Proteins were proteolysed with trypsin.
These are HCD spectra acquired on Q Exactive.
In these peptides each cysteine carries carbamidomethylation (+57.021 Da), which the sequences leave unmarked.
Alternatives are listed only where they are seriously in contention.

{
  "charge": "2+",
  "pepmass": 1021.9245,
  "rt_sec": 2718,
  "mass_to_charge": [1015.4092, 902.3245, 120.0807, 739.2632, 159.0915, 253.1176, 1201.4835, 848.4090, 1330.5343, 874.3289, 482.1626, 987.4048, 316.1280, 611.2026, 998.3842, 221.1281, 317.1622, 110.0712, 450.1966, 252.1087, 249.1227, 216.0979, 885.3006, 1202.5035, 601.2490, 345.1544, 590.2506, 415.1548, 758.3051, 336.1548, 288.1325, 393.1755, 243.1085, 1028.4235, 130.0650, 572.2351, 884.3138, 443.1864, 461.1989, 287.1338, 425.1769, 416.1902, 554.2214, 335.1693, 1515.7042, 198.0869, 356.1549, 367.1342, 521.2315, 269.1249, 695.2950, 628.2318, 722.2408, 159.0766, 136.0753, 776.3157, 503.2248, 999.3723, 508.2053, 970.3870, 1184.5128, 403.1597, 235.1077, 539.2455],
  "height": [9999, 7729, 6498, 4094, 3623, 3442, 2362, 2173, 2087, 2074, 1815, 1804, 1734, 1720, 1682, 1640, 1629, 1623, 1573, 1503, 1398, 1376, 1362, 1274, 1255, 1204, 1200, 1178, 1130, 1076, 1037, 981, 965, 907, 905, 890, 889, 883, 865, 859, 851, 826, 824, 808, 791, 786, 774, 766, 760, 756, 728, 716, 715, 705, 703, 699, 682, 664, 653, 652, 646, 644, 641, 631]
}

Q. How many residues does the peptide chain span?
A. The peptide has 18 residues.

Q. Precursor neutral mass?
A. 2041.834 Da, the result of (m/z minus 1.00728) times 2.

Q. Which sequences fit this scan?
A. HNDDEQYIWESSAGGTFS (prob. 99%)

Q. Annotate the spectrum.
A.
* 253.1176 = y(2) +FS
* 539.2455 = y(6)
* 1028.4235 = y(10)
* 252.1087 = b(2) +HN
* 367.1342 = b(3) +D
* 482.1626 = b(4) +D
* 611.2026 = b(5) +E
* 739.2632 = b(6) +Q
* 902.3245 = b(7) +Y
* 1015.4092 = b(8) +I
* 1201.4835 = b(9) +W
* 601.2490 = b(9)^2
* 1330.5343 = b(10) +E
* 235.1077 = y(2)-18
* 336.1548 = y(3)-18
* 393.1755 = y(4)-18
* 450.1966 = y(5)-18
* 521.2315 = y(6)-18
* 695.2950 = y(8)-18
* 722.2408 = b(6)-17
* 884.3138 = b(7)-18
* 885.3006 = b(7)-17
* 998.3842 = b(8)-17
* 874.3289 = a(7)
* 159.0766 = SA internal
* 198.0869 = SAG-18 internal
* 216.0979 = SAG internal
* 221.1281 = TF-28 internal
* 249.1227 = TF internal
* 287.1338 = AGGT internal
* 288.1325 = WE-28 internal
* 316.1280 = WE internal
* 403.1597 = WES internal
* 110.0712 = imm(H)
* 120.0807 = imm(F)
* 136.0753 = imm(Y)
* 159.0915 = imm(W)

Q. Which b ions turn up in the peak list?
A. b2, b3, b4, b5, b6, b7, b8, b9 and b10.